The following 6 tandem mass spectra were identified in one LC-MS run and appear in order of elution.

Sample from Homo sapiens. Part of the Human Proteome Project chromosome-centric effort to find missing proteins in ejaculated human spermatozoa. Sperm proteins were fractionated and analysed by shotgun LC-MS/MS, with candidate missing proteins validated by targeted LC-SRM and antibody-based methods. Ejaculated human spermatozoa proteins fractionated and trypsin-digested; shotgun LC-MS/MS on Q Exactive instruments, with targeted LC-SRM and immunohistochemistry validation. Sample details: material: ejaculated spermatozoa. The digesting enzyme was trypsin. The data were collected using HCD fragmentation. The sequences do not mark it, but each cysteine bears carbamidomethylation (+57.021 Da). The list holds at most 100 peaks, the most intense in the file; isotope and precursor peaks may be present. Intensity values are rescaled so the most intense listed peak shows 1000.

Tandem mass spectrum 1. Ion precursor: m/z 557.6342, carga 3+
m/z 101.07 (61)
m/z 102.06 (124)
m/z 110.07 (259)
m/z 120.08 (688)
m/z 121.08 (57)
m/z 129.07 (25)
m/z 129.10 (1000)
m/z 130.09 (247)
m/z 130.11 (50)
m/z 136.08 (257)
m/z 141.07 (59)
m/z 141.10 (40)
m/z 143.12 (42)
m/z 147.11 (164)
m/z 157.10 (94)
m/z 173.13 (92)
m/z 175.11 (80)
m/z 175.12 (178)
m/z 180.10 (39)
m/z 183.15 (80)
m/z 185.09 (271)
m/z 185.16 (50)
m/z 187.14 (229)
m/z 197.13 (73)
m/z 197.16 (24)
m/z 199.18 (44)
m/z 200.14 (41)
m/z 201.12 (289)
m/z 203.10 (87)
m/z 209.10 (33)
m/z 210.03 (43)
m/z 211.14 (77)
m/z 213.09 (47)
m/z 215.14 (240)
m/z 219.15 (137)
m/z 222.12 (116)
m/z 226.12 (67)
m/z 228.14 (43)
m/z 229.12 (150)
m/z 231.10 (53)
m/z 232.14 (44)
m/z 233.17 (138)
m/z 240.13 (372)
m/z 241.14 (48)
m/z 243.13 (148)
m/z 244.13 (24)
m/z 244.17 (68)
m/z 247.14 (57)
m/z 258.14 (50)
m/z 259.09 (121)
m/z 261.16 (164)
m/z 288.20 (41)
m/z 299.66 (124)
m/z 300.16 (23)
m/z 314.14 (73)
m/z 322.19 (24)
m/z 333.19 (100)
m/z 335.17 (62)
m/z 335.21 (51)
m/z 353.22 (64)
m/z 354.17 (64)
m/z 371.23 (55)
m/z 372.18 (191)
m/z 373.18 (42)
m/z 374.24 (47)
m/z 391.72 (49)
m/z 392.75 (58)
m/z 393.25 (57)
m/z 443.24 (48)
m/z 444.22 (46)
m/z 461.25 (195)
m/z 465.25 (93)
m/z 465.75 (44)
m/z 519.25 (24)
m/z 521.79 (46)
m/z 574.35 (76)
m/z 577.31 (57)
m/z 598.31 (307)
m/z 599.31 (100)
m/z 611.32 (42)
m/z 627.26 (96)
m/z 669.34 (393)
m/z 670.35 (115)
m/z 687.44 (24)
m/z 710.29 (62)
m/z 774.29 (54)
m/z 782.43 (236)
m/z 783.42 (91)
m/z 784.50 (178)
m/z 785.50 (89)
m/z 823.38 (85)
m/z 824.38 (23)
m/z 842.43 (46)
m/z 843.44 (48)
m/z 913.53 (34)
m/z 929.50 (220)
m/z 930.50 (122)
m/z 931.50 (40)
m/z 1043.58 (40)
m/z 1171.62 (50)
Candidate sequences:
1. EKIEEIFLAHQTGR, 0.99
Labelled peaks: 175.12 -> y1, 232.14 -> y2, 333.19 -> y3, 461.25 -> y4, 598.31 -> y5, 299.66 -> y5^2, 669.34 -> y6, 335.17 -> y6^2, 782.43 -> y7, 391.72 -> y7^2, 929.50 -> y8, 465.25 -> y8^2, 521.79 -> y9^2, 1171.62 -> y10, 258.14 -> b2, 371.23 -> b3, 443.24 -> y4-H2O, 444.22 -> y4-NH3, 222.12 -> y4-H2O^2, 577.31 -> y10-H2O^2, 240.13 -> b2-H2O, 353.22 -> b3-H2O, 102.06 -> a1, 322.19 -> internal LAH, 354.17 -> internal IEE-H2O, 372.18 -> internal IEE, 101.07 -> Imm-Q, 110.07 -> Imm-H, 120.08 -> Imm-F, 121.08 -> Imm-F iso1, 241.14 -> b2-H2O iso1, 300.16 -> y5^2 iso1, 373.18 -> internal IEE iso1, 465.75 -> y8^2 iso1, 599.31 -> y5 iso1, 670.35 -> y6 iso1, 930.50 -> y8 iso1, 931.50 -> y8 iso2

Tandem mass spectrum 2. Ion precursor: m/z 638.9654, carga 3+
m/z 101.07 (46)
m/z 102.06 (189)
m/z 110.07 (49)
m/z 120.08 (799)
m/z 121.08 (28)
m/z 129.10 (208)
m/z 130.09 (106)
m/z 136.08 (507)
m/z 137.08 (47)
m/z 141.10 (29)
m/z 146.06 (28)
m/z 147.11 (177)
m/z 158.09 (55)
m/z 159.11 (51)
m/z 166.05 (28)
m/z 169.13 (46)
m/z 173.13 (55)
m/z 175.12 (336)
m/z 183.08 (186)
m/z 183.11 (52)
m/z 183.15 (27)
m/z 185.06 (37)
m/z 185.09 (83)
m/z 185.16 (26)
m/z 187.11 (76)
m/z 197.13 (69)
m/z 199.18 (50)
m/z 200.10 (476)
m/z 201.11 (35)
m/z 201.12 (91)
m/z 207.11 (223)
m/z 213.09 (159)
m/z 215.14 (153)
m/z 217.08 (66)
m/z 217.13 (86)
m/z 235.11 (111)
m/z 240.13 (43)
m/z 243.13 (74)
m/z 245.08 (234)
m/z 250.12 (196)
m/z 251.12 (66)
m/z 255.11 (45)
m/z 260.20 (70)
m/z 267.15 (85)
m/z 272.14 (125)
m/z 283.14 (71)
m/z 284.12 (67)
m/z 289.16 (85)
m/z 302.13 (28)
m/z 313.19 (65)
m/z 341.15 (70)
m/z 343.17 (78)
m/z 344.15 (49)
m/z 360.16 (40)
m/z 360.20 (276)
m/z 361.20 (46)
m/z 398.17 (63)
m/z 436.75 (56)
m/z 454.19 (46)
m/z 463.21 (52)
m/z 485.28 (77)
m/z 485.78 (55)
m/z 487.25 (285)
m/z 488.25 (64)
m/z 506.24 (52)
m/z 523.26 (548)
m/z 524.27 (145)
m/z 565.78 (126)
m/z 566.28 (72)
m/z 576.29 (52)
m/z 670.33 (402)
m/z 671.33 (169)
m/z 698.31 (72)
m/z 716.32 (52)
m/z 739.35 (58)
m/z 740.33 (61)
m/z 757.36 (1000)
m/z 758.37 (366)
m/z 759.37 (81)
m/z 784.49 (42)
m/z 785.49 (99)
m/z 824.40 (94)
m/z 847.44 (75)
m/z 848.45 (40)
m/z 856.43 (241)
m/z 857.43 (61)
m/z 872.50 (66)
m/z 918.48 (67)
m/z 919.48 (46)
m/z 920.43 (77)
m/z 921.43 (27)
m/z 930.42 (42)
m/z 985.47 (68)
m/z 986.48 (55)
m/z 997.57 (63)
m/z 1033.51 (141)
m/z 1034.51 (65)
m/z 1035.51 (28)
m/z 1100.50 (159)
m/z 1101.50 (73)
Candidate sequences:
1. AQLGN(deam)GSSVDEVSFYANR, 0.99
Labelled peaks: 175.12 -> y1, 289.16 -> y2, 360.20 -> y3, 523.26 -> y4, 670.33 -> y5, 757.36 -> y6, 856.43 -> y7, 985.47 -> y8, 1100.50 -> y9, 200.10 -> b2, 313.19 -> b3, 716.32 -> b8, 930.42 -> b10, 158.09 -> y1-NH3, 272.14 -> y2-NH3, 343.17 -> y3-NH3, 506.24 -> y4-NH3, 739.35 -> y6-H2O, 740.33 -> y6-NH3, 183.08 -> b2-NH3, 698.31 -> b8-H2O, 159.11 -> internal SV-CO, 187.11 -> internal SV, 207.11 -> internal SF-CO, 217.08 -> internal DE-CO, 235.11 -> internal SF, 245.08 -> internal DE, 284.12 -> internal SVD-H2O, 302.13 -> internal SVD, 344.15 -> internal VDE, 398.17 -> internal SFY, 101.07 -> Imm-Q, 102.06 -> Imm-E, 120.08 -> Imm-F, 136.08 -> Imm-Y, 121.08 -> Imm-F iso1, 137.08 -> Imm-Y iso1, 201.11 -> b2 iso1, 361.20 -> y3 iso1, 524.27 -> y4 iso1, 671.33 -> y5 iso1, 758.37 -> y6 iso1, 759.37 -> y6 iso2, 857.43 -> y7 iso1, 986.48 -> y8 iso1, 1101.50 -> y9 iso1

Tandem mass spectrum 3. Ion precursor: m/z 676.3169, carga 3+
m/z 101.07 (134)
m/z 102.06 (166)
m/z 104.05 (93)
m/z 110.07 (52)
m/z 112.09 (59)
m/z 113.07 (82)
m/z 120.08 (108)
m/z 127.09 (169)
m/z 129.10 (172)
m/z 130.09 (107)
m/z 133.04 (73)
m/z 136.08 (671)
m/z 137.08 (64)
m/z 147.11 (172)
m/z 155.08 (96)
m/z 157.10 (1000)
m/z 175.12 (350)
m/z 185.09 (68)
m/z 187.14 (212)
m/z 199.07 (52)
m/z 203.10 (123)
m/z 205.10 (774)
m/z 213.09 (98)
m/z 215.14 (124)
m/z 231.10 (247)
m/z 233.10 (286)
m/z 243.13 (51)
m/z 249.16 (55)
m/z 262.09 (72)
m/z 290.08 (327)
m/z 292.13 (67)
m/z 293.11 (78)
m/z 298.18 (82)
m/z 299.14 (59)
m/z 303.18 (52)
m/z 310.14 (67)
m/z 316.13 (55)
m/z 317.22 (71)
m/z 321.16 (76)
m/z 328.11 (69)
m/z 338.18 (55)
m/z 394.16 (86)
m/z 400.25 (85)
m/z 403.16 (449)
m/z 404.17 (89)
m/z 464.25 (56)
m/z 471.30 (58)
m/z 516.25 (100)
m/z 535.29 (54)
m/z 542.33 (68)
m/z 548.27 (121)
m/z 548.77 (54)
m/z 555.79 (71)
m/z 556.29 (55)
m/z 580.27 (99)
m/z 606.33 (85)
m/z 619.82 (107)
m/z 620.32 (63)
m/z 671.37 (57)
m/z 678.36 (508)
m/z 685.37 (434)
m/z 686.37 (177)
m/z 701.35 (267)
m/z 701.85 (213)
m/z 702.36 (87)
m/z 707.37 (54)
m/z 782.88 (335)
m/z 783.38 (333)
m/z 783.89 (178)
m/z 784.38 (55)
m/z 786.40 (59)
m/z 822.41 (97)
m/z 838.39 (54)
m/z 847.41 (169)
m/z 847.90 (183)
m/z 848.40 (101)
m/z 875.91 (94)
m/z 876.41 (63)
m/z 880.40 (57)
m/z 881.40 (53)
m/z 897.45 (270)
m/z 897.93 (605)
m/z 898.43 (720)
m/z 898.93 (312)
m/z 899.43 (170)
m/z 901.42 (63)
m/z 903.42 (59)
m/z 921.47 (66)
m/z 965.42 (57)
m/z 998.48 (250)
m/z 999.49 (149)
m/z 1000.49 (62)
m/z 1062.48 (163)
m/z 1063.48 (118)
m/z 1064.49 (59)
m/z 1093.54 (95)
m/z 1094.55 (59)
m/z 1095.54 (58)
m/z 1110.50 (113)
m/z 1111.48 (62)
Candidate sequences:
1. TMTEYYQGRPDFLSYR, 0.99
Labelled peaks: 175.12 -> y1, 338.18 -> y2, 685.37 -> y5, 897.45 -> y7, 555.79 -> y9^2, 619.82 -> y10^2, 701.35 -> y11^2, 782.88 -> y12^2, 847.41 -> y13^2, 897.93 -> y14^2, 233.10 -> b2, 321.16 -> y2-NH3, 1093.54 -> y9-NH3, 316.13 -> b3-H2O, 205.10 -> a2, 394.16 -> internal TEY, 101.07 -> Imm-Q, 102.06 -> Imm-E, 104.05 -> Imm-M, 112.09 -> Imm-R-NH3, 120.08 -> Imm-F, 136.08 -> Imm-Y, 137.08 -> Imm-Y iso1, 556.29 -> y9^2 iso1, 620.32 -> y10^2 iso1, 686.37 -> y5 iso1, 701.85 -> y11^2 iso1, 783.38 -> y12^2 iso1, 783.89 -> y12^2 iso2, 784.38 -> y12^2 iso3, 847.90 -> y13^2 iso1, 848.40 -> y13^2 iso2, 898.43 -> y14^2 iso1, 898.93 -> y14^2 iso2, 899.43 -> y14^2 iso3, 1094.55 -> y9-NH3 iso1

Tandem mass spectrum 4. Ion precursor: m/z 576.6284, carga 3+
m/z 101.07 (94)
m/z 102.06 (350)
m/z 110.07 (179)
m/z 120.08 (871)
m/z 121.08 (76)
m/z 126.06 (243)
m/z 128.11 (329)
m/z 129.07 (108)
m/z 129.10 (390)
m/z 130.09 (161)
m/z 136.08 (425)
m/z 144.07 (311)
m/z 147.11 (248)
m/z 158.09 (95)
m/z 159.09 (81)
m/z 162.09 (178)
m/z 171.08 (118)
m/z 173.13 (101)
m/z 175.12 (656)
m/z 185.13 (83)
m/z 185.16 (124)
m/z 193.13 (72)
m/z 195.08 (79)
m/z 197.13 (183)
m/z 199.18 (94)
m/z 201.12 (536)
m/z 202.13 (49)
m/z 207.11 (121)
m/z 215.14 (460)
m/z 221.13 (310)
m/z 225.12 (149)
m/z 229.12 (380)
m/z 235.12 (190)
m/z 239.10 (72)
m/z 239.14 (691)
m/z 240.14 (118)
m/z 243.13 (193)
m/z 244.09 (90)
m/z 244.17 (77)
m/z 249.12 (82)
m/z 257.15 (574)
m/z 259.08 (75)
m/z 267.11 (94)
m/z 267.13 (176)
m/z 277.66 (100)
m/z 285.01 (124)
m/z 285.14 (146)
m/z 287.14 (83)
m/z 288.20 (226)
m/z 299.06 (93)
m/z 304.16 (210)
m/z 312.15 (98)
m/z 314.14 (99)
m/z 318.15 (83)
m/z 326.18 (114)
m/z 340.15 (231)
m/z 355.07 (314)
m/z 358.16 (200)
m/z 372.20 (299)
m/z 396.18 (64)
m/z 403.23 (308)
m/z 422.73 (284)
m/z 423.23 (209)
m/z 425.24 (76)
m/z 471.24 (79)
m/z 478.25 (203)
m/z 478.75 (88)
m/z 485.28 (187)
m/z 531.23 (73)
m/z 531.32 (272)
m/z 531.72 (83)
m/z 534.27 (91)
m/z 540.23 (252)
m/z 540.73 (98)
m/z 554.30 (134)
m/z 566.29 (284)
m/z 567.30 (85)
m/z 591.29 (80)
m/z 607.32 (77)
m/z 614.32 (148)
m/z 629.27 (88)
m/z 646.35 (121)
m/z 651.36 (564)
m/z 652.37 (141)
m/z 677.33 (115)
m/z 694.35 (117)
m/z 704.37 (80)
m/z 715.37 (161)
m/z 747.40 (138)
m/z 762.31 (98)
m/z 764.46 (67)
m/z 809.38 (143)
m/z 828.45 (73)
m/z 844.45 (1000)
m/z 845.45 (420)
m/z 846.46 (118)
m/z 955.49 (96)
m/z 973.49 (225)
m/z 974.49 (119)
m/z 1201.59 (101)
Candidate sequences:
1. (ac)-EIEIDIEPTDKVER, 0.99
Labelled peaks: 175.12 -> y1, 304.16 -> y2, 403.23 -> y3, 531.32 -> y4, 646.35 -> y5, 747.40 -> y6, 844.45 -> y7, 422.73 -> y7^2, 973.49 -> y8, 1201.59 -> y10, 285.14 -> b2, 158.09 -> y1-NH3, 287.14 -> y2-NH3, 955.49 -> y8-H2O, 478.25 -> y8-H2O^2, 267.13 -> b2-H2O, 396.18 -> b3-H2O, 144.07 -> a1, 257.15 -> a2, 314.14 -> internal PTD, 340.15 -> internal EID-H2O, 358.16 -> internal EID, 471.24 -> internal IEID, 102.06 -> Imm-E, 423.23 -> y7^2 iso1, 478.75 -> y8-H2O^2 iso1, 845.45 -> y7 iso1, 846.46 -> y7 iso2, 974.49 -> y8 iso1

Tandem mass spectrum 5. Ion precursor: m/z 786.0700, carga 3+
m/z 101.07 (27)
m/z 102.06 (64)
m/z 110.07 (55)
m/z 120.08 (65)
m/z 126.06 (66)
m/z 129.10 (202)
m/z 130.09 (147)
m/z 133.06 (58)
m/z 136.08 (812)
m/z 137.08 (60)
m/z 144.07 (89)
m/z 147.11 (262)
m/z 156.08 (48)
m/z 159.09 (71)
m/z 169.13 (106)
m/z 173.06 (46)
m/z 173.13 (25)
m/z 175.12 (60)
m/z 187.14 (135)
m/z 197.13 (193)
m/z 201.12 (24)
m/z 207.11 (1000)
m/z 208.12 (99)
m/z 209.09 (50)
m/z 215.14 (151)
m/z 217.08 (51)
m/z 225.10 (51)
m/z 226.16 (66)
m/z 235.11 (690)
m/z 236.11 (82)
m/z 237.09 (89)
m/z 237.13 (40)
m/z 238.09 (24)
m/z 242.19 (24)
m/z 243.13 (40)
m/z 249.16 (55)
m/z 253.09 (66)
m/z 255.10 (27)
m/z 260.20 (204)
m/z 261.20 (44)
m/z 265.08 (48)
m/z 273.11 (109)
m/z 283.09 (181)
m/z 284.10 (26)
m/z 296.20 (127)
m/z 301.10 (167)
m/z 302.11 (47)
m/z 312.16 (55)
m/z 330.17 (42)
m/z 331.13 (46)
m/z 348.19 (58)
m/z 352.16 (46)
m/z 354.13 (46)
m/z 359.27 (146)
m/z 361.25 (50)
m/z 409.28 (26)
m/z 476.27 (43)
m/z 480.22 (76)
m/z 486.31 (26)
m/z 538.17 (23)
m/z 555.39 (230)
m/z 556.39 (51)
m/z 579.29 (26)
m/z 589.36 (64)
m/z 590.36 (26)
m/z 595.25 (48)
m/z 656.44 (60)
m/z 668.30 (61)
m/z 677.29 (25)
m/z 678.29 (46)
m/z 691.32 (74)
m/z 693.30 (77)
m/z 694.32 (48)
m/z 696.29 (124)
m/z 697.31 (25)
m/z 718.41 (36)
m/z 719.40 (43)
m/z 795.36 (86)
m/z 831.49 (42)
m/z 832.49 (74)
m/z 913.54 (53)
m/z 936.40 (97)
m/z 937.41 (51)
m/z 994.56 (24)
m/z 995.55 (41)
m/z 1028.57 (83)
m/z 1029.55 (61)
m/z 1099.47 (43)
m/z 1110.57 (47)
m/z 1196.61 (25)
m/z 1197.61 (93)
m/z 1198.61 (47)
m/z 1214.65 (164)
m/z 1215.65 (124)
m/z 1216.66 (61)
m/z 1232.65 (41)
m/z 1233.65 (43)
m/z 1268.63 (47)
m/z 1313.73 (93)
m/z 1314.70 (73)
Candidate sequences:
1. AYITDGGLNHVWDQETPVVLK via the M+1 peak, 0.85
2. AYITDGGLN(deam)HVWDQETPVVLK, 0.05
Deamidation and a 13C precursor both add about 1 Da.
Labelled peaks, assuming the first: 147.11 -> y1, 260.20 -> y2, 359.27 -> y3, 555.39 -> y5, 656.44 -> y6, 913.54 -> y8, 1028.57 -> y9, 1214.65 -> y10, 235.11 -> b2, 348.19 -> b3, 129.10 -> y1-H2O, 130.09 -> y1-NH3, 242.19 -> y2-H2O, 1197.61 -> y10-NH3, 207.11 -> a2, 169.13 -> internal PV-CO, 173.06 -> internal DG, 187.14 -> internal IT-CO, 197.13 -> internal PV, 215.14 -> internal IT, 217.08 -> internal TD, 237.13 -> internal HV, 296.20 -> internal PVV, 312.16 -> internal ITD-H2O, 330.17 -> internal ITD, 331.13 -> internal TDGG, 409.28 -> internal PVVL, 101.07 -> Imm-Q, 102.06 -> Imm-E, 110.07 -> Imm-H, 136.08 -> Imm-Y, 159.09 -> Imm-W, 137.08 -> Imm-Y iso1, 208.12 -> a2 iso1, 236.11 -> b2 iso1, 261.20 -> y2 iso1, 556.39 -> y5 iso1, 1198.61 -> y10-NH3 iso1, 1215.65 -> y10 iso1, 1216.66 -> y10 iso2

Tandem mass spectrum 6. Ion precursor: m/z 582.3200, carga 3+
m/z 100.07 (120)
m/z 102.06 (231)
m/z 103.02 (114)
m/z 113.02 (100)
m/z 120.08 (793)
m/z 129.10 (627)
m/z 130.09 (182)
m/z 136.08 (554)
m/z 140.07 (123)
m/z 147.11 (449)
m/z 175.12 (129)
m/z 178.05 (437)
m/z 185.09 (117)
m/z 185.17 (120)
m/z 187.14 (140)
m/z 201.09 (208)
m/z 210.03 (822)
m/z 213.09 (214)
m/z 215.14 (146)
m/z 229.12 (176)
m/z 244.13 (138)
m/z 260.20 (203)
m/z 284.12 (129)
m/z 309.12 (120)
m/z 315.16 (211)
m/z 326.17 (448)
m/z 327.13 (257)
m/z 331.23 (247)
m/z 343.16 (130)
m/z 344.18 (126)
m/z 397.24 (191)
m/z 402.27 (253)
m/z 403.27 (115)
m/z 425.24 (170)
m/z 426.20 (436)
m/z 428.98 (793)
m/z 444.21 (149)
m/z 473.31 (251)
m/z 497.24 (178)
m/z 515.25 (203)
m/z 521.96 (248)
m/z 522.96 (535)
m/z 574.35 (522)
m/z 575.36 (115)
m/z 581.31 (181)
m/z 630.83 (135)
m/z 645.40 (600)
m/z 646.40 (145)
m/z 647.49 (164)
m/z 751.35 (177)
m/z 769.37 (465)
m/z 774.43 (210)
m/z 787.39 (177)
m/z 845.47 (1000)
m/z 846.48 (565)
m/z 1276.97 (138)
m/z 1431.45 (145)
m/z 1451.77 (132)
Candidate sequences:
1. ETLVENTIAEATAAAIK, 0.90
Labelled peaks: 147.11 -> y1, 260.20 -> y2, 331.23 -> y3, 402.27 -> y4, 473.31 -> y5, 574.35 -> y6, 645.40 -> y7, 774.43 -> y8, 845.47 -> y9, 344.18 -> b3, 787.39 -> b7, 129.10 -> y1-H2O, 130.09 -> y1-NH3, 213.09 -> b2-H2O, 326.17 -> b3-H2O, 425.24 -> b4-H2O, 769.37 -> b7-H2O, 102.06 -> a1, 244.13 -> internal ATA, 315.16 -> internal ATAA, 343.16 -> internal VEN, 444.21 -> internal VENT, 403.27 -> y4 iso1, 575.36 -> y6 iso1, 646.40 -> y7 iso1, 846.48 -> y9 iso1